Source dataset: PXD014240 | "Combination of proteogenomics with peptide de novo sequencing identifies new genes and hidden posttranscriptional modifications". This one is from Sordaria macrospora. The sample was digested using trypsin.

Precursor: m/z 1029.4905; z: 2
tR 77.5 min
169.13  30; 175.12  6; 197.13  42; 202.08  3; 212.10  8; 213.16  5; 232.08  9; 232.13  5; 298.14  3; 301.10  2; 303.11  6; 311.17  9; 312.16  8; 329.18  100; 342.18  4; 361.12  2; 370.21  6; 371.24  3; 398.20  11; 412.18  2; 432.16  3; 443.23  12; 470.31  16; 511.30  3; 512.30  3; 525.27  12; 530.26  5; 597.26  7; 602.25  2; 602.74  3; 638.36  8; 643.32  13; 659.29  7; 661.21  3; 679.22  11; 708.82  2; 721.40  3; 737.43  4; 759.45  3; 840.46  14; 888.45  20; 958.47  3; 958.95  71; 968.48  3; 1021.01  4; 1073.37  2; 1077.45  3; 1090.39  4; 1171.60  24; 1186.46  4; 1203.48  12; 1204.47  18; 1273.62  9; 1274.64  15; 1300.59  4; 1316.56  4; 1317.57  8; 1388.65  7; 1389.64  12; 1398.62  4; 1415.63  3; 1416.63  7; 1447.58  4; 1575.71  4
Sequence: AC(cam)AESC(cam)PEANILVISNPVN
Est. probability: 99%
Other candidates: none in contention
Modified residues: carbamidomethylation on C2 and carbamidomethylation on C6; Elemental formula: C85H140N24O31S2; Share of listed intensity explained: 37%; Bond coverage: 12 of 18; Taxon: Sordaria macrospora; Order not fixed by the main ion series: A1-C2, S5-C6, P7-N10, V18-N19
Interpreted peaks:
232.08,b2+
232.13,y2+
298.14,internal PEA
303.11,b3+
311.17,y3-H2O+
312.16,y3-NH3+
329.18,y3+
361.12,internal C(cam)AE
398.20,internal SNPV
412.18,internal PEAN
432.16,b4+
443.23,y4+
525.27,internal PEANI
530.26,y5+
638.36,internal PEANIL
661.21,b6-H2O+
679.22,b6+
1073.37,b10-NH3+
1090.39,b10+
1186.46,b11-NH3+
1203.48,b11+
1316.56,b12+
1398.62,b13-NH3+
1415.63,b13+